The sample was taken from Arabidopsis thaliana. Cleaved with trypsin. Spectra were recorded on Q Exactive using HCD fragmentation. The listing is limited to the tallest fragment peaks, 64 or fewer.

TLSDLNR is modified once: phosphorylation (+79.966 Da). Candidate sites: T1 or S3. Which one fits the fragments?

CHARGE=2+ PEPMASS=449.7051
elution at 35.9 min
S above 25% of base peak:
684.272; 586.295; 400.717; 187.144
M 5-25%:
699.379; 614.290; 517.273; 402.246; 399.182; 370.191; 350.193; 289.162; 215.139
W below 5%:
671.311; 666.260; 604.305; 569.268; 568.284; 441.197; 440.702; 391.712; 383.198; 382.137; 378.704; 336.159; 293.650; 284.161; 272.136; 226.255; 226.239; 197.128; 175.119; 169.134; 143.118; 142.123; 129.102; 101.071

Judged by b2 at 215.139 and y5 at 684.272, the fit is to S3 and not to T1. The modification is assigned to S3: TLS[+79.9663]DLNR.

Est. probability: 99%
Fragment matches:
y1	175.119
a2	187.144
b2-H2O	197.128
b2	215.139
y2-NH3	272.136
b3-H3PO4	284.161
y2	289.162
y5-H3PO4^2+	293.650
y6-H3PO4^2+	350.193
b3	382.137
y6^2+	399.182
parent-H3PO4^2+	400.717
y3	402.246
parent-H2O^2+	440.702
parent-NH3^2+	441.197
y4	517.273
y5-H3PO4	586.295
y5-H2O	666.260
y5	684.272
y6-H3PO4	699.379